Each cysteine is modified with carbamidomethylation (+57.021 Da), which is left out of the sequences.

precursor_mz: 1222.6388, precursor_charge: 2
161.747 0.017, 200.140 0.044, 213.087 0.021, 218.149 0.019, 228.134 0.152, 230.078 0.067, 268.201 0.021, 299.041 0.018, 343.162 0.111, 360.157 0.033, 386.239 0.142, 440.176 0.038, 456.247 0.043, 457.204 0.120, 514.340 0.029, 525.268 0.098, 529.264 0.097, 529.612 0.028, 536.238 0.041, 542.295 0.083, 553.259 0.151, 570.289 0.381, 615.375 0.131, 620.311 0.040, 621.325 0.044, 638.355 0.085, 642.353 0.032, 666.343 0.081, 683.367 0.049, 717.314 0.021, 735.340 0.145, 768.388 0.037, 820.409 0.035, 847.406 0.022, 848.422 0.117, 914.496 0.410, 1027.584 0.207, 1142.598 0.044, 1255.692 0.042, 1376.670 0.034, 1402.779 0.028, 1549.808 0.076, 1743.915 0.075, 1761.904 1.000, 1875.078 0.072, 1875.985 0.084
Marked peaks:
mz,ion
218.149,y2 +AK
386.239,y4 +PA
514.340,y5 +K
615.375,y6 +T
914.496,y9 +PSD
1027.584,y10 +L
1142.598,y11 +D
1255.692,y12 +L
1402.779,y13 +F
1549.808,y14 +F
1761.904,y16 +PD
228.134,b2 +NL
343.162,b3 +D
457.204,b4 +N
570.289,b5 +L
683.367,b6 +L
1743.915,y16-H2O
440.176,b4-NH3
553.259,b5-NH3
666.343,b6-NH3
200.140,a2
542.295,a5
213.087,int PD
230.078,int DN
360.157,int PDF
456.247,int LDNL
529.264,int PSDTK
620.311,int PDFFL
Sequence: NLDNLLPDFFLDLPSDTKPAAK - 99%
Modifications: none
Elemental formula: C112H174N26O35
Theoretical neutral mass: 2443.2635 Da
Error: -0.2 ppm
Matched intensity: 80%
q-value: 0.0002
Residues the ladder does not order: N1-L2, P7-D8, P14-D16, P19-A20, A21-K22

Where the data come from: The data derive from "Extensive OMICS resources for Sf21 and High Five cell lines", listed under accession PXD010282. Species listed for the study: Spodoptera frugiperda and Trichoplusia ni. Proteins were digested with trypsin. Note that fragments of known charge are reported as if singly charged.